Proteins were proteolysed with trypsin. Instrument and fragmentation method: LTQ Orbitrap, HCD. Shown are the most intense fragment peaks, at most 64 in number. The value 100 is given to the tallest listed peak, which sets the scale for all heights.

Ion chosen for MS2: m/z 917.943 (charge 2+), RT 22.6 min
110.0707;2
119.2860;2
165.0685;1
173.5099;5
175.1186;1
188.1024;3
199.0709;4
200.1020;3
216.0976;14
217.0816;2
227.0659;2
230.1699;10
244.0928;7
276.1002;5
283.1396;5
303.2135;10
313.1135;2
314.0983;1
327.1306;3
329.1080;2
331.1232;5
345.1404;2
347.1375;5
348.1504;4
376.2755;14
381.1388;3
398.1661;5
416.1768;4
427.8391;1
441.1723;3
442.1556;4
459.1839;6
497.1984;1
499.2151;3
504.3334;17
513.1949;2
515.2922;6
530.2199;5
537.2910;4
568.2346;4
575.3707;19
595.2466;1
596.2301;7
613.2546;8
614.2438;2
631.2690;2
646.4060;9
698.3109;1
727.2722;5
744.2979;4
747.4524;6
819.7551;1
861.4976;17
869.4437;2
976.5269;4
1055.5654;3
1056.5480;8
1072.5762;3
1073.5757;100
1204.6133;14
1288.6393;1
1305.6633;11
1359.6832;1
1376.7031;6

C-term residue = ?
Lysine (K)

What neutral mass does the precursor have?
Mass (neutral) 1833.871 Da, computed as (m/z − 1.00728) × 2.

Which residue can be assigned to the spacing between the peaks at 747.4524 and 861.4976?
A gap of 114.0452 fits asparagine (N), residue mass 114.0429.

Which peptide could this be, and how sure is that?
NTDQATMPDNTAAQK[TMT6plex]
Probability correct: 0.99

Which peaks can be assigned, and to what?
1073.5757 y8 | 575.3707 y3 | 861.4976 y6 | 504.3334 y2 | 376.2755 y1 | 1204.6133 y9 | 216.0976 b2 | 1305.6633 y10 | 230.1699 cleaved tag | 646.4060 y4 | 613.2546 b6-H2O | 1056.5480 y8-NH3 | 244.0928 int DQ | 1376.7031 y11 | 747.4524 y5 | 459.1839 b4 | 331.1232 b3 | 530.2199 b5 | 976.5269 y7 | 416.1768 int TDQA | 442.1556 b4-NH3 | 537.2910 y8 2+ | 199.0709 b2-NH3 | 744.2979 b7-H2O | 327.1306 int PDN | 188.1024 a2 | 499.2151 int PDNTA | 1055.5654 y8-H2O | 200.1020 int QA | 441.1723 b4-H2O | 614.2438 b6-NH3 | 313.1135 b3-H2O | 217.0816 int TD | 631.2690 b6 | 513.1949 b5-NH3 | 345.1404 int TDQ | 1288.6393 y10-NH3 | 314.0983 b3-NH3 | 1359.6832 y11-NH3

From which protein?
Myosin-14 (MYH14, Q7Z406), residues 385 to 399.

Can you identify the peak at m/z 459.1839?
m/z: 459.1839 | Ion: b4 | Description: the first 4 residues (NTDQ), charge 1+

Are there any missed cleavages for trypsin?
No missed cleavages.